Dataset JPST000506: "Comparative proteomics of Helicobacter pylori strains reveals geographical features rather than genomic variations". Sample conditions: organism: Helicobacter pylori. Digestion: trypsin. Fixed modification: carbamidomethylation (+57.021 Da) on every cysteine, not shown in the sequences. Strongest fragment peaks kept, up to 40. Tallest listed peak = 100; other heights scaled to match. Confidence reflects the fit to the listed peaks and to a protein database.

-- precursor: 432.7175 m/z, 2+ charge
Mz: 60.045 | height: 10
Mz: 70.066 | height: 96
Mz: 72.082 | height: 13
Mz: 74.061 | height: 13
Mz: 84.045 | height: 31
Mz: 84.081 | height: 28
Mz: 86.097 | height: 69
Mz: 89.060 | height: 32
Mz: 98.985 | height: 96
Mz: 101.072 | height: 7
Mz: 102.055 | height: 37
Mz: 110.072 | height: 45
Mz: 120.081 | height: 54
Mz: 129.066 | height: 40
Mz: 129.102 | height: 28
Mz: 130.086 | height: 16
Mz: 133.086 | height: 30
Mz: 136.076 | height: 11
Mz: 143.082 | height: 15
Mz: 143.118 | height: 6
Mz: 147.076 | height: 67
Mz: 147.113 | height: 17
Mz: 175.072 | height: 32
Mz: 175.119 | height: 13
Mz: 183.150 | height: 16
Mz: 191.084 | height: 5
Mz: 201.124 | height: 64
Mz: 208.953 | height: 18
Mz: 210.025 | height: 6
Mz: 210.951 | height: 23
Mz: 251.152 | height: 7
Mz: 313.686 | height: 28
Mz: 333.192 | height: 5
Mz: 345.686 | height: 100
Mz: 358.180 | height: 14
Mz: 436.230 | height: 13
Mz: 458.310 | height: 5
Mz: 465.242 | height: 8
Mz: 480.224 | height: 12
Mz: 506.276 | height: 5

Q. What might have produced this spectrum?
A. {"SSPLM(ox)WK": "95%"}

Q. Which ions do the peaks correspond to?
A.
- 60.045: a(1)
- 70.066: Imm-P
- 84.081: Imm-K-17
- 86.097: Imm-L/I
- 129.102: y(1)-18
- 130.086: y(1)-17
- 147.076: a(2)
- 147.113: y(1)
- 175.072: b(2)
- 313.686: y(5)-64(2+)
- 333.192: y(2)
- 345.686: y(5)(2+)
- 358.180: int(PLM(ox))
- 480.224: y(3)

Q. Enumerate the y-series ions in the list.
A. y1, y2, y3 and y5.

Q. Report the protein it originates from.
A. prephenate dehydrogenase (B0X41_07195, A0AB36KB77, Helicobacter pylori), residues 219 to 225; the same sequence is also encoded elsewhere (other genes: 35).

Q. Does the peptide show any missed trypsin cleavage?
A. None were missed.

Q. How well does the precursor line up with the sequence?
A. We calculate m/z 432.7178, so the error is -0.8 ppm.